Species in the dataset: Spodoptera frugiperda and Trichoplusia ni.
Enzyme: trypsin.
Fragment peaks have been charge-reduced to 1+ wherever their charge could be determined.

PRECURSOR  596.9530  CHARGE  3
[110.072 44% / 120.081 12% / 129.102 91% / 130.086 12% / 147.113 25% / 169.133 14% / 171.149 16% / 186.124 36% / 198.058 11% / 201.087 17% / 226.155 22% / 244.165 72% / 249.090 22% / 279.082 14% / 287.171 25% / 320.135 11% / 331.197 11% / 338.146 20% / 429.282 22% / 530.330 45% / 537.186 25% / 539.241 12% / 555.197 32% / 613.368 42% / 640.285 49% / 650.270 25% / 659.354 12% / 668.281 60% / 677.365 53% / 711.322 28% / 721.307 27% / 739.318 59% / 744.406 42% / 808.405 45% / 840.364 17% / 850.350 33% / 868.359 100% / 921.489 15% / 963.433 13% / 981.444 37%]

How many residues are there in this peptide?
Length: 16 residues.

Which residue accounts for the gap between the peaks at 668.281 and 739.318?
The distance between the peaks is 71.037, which fits the residue mass of alanine (A), 71.037.

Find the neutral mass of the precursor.
1787.837 Da, where the mass equals 3 times (m/z − 1.00728).

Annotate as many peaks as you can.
{"y(1) +K": 147.113, "y(2) +P": 244.165, "y(4) +GK": 429.282, "y(5) +T": 530.330, "y(6) +M[Oxidation]": 677.365, "y(7) +M": 808.405, "y(8) +L": 921.489, "b(2) +EA": 201.087, "b(3) +H": 338.146, "b(5) +GC[Carbamidomethyl]": 555.197, "b(6) +L": 668.281, "b(7) +A": 739.318, "b(8) +E": 868.359, "b(9) +L": 981.444, "y(1)-H2O": 129.102, "y(1)-NH3": 130.086, "y(2)-H2O": 226.155, "y(6)-CH4SO": 613.368, "y(6)-H2O": 659.354, "y(7)-CH4SO": 744.406, "b(3)-H2O": 320.135, "b(5)-H2O": 537.186, "b(6)-H2O": 650.270, "b(7)-H2O": 721.307, "b(8)-H2O": 850.350, "b(9)-H2O": 963.433, "a(6)": 640.285, "a(7)": 711.322, "a(8)": 840.364, "internal GK": 186.124, "internal M[Oxidation]T": 249.090, "internal MM[Oxidation]": 279.082, "internal TGK": 287.171, "imm H": 110.072}

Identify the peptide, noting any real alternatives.
EAHGC[Carbamidomethyl]LAELMM[Oxidation]TGKPK - 0.99

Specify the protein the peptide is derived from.
Eukaryotic translation initiation factor 3 subunit C (LOC118274724, A0A2H1V5U3, Spodoptera frugiperda), residues 592 to 607 (not unique: other genes encoding it, 1).

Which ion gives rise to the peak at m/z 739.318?
Identity of m/z 739.318: b(7) - the first 7 residues (EAHGCLA), charge 1+.